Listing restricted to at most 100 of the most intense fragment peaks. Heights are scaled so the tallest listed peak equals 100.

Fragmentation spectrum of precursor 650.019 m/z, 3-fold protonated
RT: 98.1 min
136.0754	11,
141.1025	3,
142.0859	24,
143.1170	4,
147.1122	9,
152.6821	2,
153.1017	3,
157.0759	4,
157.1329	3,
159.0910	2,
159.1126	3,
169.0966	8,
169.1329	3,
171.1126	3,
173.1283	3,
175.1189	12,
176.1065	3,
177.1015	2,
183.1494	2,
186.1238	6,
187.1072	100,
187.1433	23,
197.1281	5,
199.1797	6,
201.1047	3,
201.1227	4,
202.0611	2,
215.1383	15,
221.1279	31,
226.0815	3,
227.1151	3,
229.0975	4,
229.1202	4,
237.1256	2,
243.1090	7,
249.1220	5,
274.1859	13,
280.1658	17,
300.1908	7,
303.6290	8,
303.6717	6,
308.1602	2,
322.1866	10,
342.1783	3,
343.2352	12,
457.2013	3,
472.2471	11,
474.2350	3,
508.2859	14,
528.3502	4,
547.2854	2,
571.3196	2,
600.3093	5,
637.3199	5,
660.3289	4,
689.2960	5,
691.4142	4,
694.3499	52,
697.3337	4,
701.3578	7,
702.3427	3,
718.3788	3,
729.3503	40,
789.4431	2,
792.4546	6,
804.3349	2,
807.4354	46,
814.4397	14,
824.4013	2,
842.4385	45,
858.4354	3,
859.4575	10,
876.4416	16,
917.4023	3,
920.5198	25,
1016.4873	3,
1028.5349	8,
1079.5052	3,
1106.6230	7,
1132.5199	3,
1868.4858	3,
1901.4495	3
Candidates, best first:
- SRLDQELK[Carboxymethyl]LIGEYGLR, 0.75
Neutral mass: 1947.035 Da
Identified fragments:
imm Y 136.08
y1 175.12
b2-NH3 227.12
b4 472.25
y4 508.29
b9++ 571.32
b5 600.31
y6 694.35
a6 701.36
b6 729.35
y7 807.44
a7 814.44
b7 842.44
y8 920.52
b8 1028.53
y9 1106.62

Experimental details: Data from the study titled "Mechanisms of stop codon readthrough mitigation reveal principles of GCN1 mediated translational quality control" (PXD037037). Organisms in this study: Caenorhabditis elegans and Homo sapiens. Proteolysis: trypsin. MS instrument: Q Exactive HF | fragmentation: HCD.